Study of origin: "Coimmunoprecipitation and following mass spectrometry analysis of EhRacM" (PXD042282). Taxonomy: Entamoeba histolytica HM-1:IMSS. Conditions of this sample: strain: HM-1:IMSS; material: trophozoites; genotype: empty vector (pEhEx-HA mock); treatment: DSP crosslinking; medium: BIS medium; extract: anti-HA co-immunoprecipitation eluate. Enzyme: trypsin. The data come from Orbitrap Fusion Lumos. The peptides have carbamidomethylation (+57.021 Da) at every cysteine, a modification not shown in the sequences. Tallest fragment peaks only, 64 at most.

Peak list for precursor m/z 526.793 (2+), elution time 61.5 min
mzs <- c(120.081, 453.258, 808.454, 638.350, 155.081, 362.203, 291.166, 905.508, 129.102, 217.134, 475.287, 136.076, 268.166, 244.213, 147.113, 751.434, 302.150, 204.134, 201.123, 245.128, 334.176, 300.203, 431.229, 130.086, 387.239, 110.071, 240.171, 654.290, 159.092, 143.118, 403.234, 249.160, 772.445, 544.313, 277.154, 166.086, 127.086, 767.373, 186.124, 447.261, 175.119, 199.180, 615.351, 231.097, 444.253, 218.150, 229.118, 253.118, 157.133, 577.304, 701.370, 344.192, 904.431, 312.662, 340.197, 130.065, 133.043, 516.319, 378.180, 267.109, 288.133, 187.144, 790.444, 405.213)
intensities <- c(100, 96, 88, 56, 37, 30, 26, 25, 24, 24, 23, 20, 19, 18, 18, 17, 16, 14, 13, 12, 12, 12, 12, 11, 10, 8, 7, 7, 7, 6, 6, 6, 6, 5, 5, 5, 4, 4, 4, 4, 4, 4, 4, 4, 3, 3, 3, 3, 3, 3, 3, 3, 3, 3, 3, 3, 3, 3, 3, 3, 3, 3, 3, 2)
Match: FPGIYIASGK
P(correct): 99%
Formula: C51H77N11O13
Explained intensity: 81%
Cleavages seen: 9 of 9
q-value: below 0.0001
Species: Entamoeba histolytica
Order taken from the database: none
Identified fragments: 120.081 is imm F, 127.086 is int PG-CO, 129.102 is y1-H2O, 130.086 is y1-NH3, 136.076 is imm Y, 147.113 is y1, 155.081 is int PG, 186.124 is y2-H2O, 204.134 is y2, 217.134 is a2, 245.128 is b2, 249.160 is int IY-CO, 268.166 is int PGI, 277.154 is int IY, 291.166 is y3, 302.150 is b3, 334.176 is int GIY, 344.192 is y4-H2O, 362.203 is y4, 431.229 is int PGIY, 444.253 is y9-H2O++, 447.261 is int GIYI, 453.258 is y9++, 475.287 is y5, 544.313 is int PGIYI, 615.351 is int PGIYIA, 638.350 is y6, 751.434 is y7, 790.444 is y8-H2O, 808.454 is y8, 905.508 is y9